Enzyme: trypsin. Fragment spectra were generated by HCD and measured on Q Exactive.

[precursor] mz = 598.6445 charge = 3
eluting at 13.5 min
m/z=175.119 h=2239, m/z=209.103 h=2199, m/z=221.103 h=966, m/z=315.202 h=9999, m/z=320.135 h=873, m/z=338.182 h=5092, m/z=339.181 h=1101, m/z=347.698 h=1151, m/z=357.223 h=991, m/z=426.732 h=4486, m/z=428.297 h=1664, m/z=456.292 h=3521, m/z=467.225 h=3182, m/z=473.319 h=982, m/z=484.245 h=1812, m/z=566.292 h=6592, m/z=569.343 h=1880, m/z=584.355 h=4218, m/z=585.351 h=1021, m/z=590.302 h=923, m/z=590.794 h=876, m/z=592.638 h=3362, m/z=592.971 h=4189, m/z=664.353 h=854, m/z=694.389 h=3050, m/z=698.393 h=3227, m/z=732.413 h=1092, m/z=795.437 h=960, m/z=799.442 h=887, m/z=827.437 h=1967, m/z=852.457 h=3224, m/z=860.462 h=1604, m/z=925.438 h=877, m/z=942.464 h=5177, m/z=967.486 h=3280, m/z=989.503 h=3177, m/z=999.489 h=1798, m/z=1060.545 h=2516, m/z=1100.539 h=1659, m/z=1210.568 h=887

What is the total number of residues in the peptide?
It contains 15 residues.

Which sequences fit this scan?
RISVQNEDGTKVEYR
ID confidence: 99%

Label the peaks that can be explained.
m/z 175.119: y1
m/z 338.182: y2
m/z 467.225: y3
m/z 566.292: y4
m/z 694.389: y5
m/z 347.698: y5++
m/z 795.437: y6
m/z 852.457: y7
m/z 426.732: y7++
m/z 967.486: y8
m/z 484.245: y8++
m/z 1210.568: y10
m/z 357.223: b3
m/z 456.292: b4
m/z 584.355: b5
m/z 698.393: b6
m/z 827.437: b7
m/z 942.464: b8
m/z 999.489: b9
m/z 1100.539: b10
m/z 664.353: b12++
m/z 339.181: y5-NH3++
m/z 925.438: b8-NH3
m/z 428.297: a4
m/z 799.442: a7
m/z 592.638: p-H2O+++
m/z 592.971: p-NH3+++

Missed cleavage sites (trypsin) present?
After R1 and K11; 2 in total.

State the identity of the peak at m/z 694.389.
Ion: y5. m/z: 694.389. Corresponds to the last 5 residues (KVEYR), charge 1+.

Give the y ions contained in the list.
y1, y2, y3, y4, y5, y6, y7, y8 and y10.

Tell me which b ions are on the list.
b3, b4, b5, b6, b7, b8, b9, b10 and b12.